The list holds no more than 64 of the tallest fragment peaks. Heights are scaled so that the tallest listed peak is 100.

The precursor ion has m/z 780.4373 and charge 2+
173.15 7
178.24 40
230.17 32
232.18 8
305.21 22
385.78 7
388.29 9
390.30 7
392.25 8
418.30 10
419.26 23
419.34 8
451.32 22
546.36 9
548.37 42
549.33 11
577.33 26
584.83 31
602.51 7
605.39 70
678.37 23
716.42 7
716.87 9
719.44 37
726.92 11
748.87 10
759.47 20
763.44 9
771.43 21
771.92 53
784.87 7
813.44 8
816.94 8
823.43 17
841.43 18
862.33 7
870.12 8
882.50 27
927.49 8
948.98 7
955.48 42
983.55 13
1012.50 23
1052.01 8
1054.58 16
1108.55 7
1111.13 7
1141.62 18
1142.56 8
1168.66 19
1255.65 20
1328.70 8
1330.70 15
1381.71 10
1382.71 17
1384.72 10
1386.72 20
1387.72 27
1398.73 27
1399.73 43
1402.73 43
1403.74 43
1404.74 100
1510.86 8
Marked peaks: 451.32 is y1 +K[TMTpro] | 548.37 is y2 +P | 605.39 is y3 +G | 719.44 is y4 +N | 882.50 is y5 +Y | 983.55 is y6 +T | 1054.58 is y7 +A | 1141.62 is y8 +S | 419.26 is b1 +[TMTpro]-N | 577.33 is b3 +SA | 678.37 is b4 +T | 841.43 is b5 +Y | 955.48 is b6 +N | 1012.50 is b7 +G | 823.43 is b5-H2O | 549.33 is a3 | 813.44 is a5 | 927.49 is a6 | 771.43 is precursor-H2O²⁺ | 771.92 is precursor-NH3²⁺ | 305.21 is tag ion
Top candidate: [TMTpro]-NSATYNGPK[TMTpro] (confidence 99%)
Modified residues: a TMTpro tag on the N-terminus and a TMTpro tag on K9; Molecular formula: C56[13C]14H112N14[15N]4O21; Theoretical neutral mass: 1558.8601 Da

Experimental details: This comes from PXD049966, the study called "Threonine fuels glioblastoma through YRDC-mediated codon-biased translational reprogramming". Species of origin: Homo sapiens. Sample conditions: strain: GSC456; material: glioblastoma stem cells; health: glioblastoma; fraction: 04. Protease: trypsin. MS/MS on Orbitrap Fusion Lumos, fragmentation by HCD.